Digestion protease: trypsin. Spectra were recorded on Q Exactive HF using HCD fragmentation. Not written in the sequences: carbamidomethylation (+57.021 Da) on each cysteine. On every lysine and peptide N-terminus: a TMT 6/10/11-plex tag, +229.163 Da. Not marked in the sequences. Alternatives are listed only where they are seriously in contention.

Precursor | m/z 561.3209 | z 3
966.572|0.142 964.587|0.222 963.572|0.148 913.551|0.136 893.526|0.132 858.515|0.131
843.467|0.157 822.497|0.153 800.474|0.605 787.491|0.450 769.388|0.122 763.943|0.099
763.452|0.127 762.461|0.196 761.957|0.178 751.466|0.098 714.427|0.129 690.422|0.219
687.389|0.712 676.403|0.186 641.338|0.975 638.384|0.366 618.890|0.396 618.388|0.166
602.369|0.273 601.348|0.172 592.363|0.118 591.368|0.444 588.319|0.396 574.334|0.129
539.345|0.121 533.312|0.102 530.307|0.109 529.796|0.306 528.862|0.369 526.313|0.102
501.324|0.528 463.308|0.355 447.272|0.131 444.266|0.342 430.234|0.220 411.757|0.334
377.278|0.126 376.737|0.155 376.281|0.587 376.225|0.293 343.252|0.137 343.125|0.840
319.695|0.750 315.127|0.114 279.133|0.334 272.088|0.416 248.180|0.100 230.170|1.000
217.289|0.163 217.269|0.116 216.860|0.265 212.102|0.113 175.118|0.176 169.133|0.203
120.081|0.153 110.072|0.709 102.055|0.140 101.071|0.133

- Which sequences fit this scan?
  QTEVLLQPNPSAR
Reliability: high, 99%

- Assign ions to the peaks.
  175.118,y1
430.234,y4
641.338,y6
769.388,y7
588.319,b3
687.389,b4
800.474,b5
913.551,b6
101.071,imm Q
102.055,imm E
230.170,intact tag
Further peaks fit a co-eluting peptide: SLAHLAAPVQSK (3+, m/z 560.68): y2 463.308, b3 501.324, y3 591.368, b4 638.384, b5 751.466, y5 787.491, b6 822.497